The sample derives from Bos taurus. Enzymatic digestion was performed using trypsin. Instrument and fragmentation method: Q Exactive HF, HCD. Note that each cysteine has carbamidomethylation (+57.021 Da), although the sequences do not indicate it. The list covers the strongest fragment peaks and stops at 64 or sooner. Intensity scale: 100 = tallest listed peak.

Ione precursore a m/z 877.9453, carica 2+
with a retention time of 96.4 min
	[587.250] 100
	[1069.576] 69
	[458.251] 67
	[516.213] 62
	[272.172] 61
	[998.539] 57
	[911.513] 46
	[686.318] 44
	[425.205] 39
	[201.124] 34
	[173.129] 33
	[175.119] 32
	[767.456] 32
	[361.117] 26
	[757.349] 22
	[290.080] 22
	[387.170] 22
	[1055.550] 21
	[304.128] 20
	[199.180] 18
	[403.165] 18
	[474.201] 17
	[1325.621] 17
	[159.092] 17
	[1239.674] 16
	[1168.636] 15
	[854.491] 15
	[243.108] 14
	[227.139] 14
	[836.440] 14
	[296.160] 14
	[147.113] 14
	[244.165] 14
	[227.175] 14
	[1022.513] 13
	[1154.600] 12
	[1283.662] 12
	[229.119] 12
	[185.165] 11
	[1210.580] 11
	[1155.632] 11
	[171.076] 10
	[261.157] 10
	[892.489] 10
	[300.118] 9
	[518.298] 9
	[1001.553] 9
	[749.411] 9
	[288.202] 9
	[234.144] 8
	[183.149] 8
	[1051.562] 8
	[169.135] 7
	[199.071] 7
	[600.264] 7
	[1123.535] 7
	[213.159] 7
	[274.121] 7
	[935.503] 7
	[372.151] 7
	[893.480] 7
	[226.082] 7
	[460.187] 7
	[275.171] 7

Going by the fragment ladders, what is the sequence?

Precursor: m/z 877.9453; charge: 2+; neutral mass: 1753.876 Da.

y series, reading in from the C-terminus, initial value water plus a proton (19.018):
y1 175.119: +156.101 = R
y2 272.172: +97.053 = P
y3 458.251: +186.079 = W
y? 767.456: +309.205 = residues left unassigned
y? 854.491: +87.035 = S
y? 911.513: +57.022 = G
y? 998.539: +87.026 = S
y? 1069.576: +71.037 = A
y? 1168.636: +99.060 = V
y? 1239.674: +71.038 = A
Last y ion to MH+: 515.21 = residues left unassigned

b ladder as read from the N-terminus, with a proton (1.007) as the base:
b? 227.139: +226.132 = residues left unassigned
b? 387.170: +160.031 = C(+57.02)
b? 516.213: +129.043 = E
b? 587.250: +71.037 = A
b? 686.318: +99.068 = V
b? 757.349: +71.031 = A

Sequence with mass gaps: <gap 226.132>CEAVASGS<gap 309.205>WPR.

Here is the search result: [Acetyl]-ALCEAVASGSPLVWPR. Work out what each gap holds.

[Acetyl]-AL weighs 226.132, for the gap of 226.132.
PLV weighs 309.205, for the gap of 309.205.
Whole peptide: calculated 1753.882 Da, measured 1753.876.

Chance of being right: 0.99
Peaks accounted for:
- 159.09: immonium W
- 175.12: y1
- 185.17: internal LV-CO
- 213.16: internal LV
- 227.14: b2
- 272.17: y2
- 274.12: internal LC
- 290.08: internal CE
- 361.12: internal CEA
- 387.17: b3
- 403.17: internal LCE
- 458.25: y3
- 460.19: internal CEAV
- 474.20: internal LCEA
- 516.21: b4
- 587.25: b5
- 686.32: b6
- 757.35: b7
- 767.46: y6
- 854.49: y7
- 911.51: y8
- 998.54: y9
- 1051.56: y10-H2O
- 1069.58: y10
- 1168.64: y11
- 1239.67: y12